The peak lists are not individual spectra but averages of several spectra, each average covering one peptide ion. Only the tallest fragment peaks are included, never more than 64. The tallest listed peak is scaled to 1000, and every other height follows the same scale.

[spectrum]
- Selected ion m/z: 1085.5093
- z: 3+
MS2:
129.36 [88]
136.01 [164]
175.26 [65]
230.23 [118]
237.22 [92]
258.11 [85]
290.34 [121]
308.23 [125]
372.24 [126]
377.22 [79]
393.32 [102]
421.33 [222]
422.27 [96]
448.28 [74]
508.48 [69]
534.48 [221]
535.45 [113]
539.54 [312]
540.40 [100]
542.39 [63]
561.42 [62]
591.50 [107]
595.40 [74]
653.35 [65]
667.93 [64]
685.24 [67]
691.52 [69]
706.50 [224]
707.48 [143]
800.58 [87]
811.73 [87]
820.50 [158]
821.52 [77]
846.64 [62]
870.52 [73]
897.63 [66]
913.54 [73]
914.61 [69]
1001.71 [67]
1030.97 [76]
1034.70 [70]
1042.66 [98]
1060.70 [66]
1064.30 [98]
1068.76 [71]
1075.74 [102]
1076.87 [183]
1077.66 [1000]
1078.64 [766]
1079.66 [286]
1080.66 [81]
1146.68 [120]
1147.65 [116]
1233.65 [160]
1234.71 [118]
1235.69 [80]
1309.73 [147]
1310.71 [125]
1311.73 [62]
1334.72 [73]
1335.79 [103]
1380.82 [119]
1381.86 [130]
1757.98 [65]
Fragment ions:
y4 508.48
y6 +PT 706.50
y7 +N 820.50
y9 +PC[Carbamidomethyl] 1077.66
y9 2+ 539.54
y11 +GV 1233.65
y12 +T 1334.72
y12 2+ 667.93
b2 +HV 237.22
b3 +A 308.23
b4 +I 421.33
b5 +I 534.48
b6 +G 591.50
b9 +PSA 846.64
b14 1381.86
b14 2+ 691.52
b18 1757.98
y9-NH3 1060.70
b3-H2O 290.34
b18-H2O 2+ 870.52
b21-H2O 2+ 1030.97
a4 393.32
imm Y 136.01
y7 isotope 821.52
y9 isotope 1078.64
y11 isotope 1234.71
Call: HVAIIGPSAN[Deamidated]DAYAM[Oxidation]GGDYTGVPC[Carbamidomethyl]NPTTFLK
Chance of being right: 95%
Chemical formula: C143H216N36O47S2
Cleavages seen: 14 of 30

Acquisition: In terms of species, the sample is from Zea mays. The fragments were produced by HCD. Expect fragment mass errors of up to 0.5 m/z.